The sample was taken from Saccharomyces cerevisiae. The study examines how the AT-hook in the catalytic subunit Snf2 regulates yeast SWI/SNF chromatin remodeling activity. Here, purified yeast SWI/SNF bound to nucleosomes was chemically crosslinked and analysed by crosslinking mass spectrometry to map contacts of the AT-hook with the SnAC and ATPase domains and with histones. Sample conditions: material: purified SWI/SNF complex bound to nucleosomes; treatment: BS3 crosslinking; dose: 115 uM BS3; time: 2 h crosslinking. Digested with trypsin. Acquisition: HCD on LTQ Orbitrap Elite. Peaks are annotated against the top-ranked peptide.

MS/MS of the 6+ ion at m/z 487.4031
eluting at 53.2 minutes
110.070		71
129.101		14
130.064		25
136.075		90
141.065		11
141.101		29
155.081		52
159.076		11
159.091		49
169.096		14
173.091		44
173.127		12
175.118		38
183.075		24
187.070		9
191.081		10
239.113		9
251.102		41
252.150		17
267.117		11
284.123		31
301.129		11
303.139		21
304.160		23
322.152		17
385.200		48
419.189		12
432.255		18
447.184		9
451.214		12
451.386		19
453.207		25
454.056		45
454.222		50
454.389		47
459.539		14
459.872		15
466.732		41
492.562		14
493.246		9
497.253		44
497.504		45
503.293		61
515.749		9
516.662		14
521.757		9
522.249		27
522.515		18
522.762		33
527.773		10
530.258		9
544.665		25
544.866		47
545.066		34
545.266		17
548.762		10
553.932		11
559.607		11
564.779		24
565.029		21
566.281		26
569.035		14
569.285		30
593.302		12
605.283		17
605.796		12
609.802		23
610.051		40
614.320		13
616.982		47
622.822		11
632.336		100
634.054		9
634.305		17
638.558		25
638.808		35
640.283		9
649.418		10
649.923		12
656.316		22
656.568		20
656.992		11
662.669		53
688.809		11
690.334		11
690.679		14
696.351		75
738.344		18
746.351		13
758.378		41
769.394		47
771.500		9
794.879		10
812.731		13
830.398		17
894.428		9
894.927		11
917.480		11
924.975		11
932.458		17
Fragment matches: [(175.118, "y1 +R"), (304.160, "y2 +E"), (432.255, "y3 +K"), (503.293, "y4 +A"), (252.150, "y4++"), (632.336, "y5 +E"), (769.394, "y6 +H"), (385.200, "y6++"), (932.458, "y7 +Y"), (466.732, "y7++"), (566.281, "y9++ +AQ"), (622.822, "y10++ +L"), (593.302, "y14+++"), (924.975, "y15++ +A"), (616.982, "y15+++"), (662.669, "y16+++ +H"), (696.351, "y17+++ +T"), (758.378, "y18+++ +W"), (812.731, "y19+++ +Y"), (454.056, "y22^6 +PAD"), (894.927, "b15++"), (614.320, "y5-H2O"), (521.757, "y8-H2O++"), (522.249, "y8-NH3++"), (183.075, "b2-H2O"), (173.091, "a2"), (141.101, "internal AP-CO"), (159.076, "internal AD-CO"), (169.096, "internal AP"), (187.070, "internal AD"), (239.113, "internal TH"), (284.123, "internal PAD"), (301.129, "internal YH"), (447.184, "internal PADY"), (110.070, "immonium H"), (136.075, "immonium Y"), (159.091, "immonium W"), (454.222, "y22^6 13C"), (454.389, "y22^6 13C2")]
ID: EAPADYWTHAYRDVLAQYHEAKER
Confidence: almost certain, 99%
Modified residues: none | Formula: C131H187N37O40 | Monoisotopic mass: 2918.3736 Da | Mass error: +0.5 ppm | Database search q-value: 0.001 | Species: Saccharomyces cerevisiae | Residues whose order the peaks leave open: E1-A2, P3-D5, Y11-V14, A16-Q17